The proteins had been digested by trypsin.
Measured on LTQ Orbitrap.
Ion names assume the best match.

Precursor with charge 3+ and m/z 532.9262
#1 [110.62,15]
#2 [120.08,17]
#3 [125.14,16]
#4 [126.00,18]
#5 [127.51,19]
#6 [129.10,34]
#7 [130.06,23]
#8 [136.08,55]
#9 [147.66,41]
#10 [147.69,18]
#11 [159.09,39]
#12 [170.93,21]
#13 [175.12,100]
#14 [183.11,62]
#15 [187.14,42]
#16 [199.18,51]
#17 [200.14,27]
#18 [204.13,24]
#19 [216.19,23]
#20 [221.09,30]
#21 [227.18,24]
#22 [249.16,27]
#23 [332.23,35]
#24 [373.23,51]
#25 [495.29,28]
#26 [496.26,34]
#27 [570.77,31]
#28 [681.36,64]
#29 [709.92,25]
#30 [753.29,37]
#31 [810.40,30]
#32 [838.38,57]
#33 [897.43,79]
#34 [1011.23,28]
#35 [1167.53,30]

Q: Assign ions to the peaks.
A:
  204.13 y2 +GK
  332.23 y3 +K
  495.29 y4 +Y
  681.36 y6 +GE
  810.40 y7 +E
  897.43 y8 +S
  570.77 y10^2 +GW
  129.10 y1-18
  496.26 b6-18
  200.14 a2
  136.08 Imm-Y
  159.09 Imm-W

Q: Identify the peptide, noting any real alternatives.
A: QVAGTGWSEGEYKGK (confidence 99%)